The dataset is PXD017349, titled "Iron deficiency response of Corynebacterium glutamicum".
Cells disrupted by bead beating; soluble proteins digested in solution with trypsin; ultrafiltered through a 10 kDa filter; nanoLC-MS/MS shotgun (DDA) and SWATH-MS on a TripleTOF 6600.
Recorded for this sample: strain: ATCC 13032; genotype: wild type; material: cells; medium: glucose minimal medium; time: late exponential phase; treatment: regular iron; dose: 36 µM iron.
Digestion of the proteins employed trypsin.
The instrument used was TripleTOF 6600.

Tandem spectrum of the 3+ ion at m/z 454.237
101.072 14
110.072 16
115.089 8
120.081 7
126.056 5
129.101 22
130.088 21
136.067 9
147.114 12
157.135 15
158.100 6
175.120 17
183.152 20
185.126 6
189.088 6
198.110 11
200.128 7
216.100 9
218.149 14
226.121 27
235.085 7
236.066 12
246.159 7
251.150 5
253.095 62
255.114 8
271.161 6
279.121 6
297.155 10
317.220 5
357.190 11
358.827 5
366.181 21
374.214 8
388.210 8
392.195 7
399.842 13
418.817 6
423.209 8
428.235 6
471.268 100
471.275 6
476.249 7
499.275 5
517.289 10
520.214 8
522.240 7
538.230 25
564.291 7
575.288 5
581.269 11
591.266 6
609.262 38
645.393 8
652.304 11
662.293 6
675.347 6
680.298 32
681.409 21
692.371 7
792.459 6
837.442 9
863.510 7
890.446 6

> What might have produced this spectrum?
1. DHLGDAAPIPQAR - almost certain

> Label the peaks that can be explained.
imm. Q 101.07
imm. H 110.07
y1 175.12
int(PQ) 226.12
b2-18 235.09
y2 246.16
int(HL) 251.15
b2 253.10
y3-17 357.19
b3 366.18
y3 374.21
b4 423.21
y4 471.27
b5-18 520.21
b5 538.23
a6 581.27
b6-18 591.27
b6 609.26
b7-18 662.29
b7 680.30
y6 681.41
b9 890.45

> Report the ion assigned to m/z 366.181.
The identity of the m/z 366.181 peak is b3: the first 3 residues (DHL), charge 1+.

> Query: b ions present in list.
b2, b3, b4, b5, b6, b7 and b9.

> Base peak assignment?
At m/z 471.268: y4, corresponding to the last 4 residues (PQAR), charge 1+.

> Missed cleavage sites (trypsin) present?
There are none.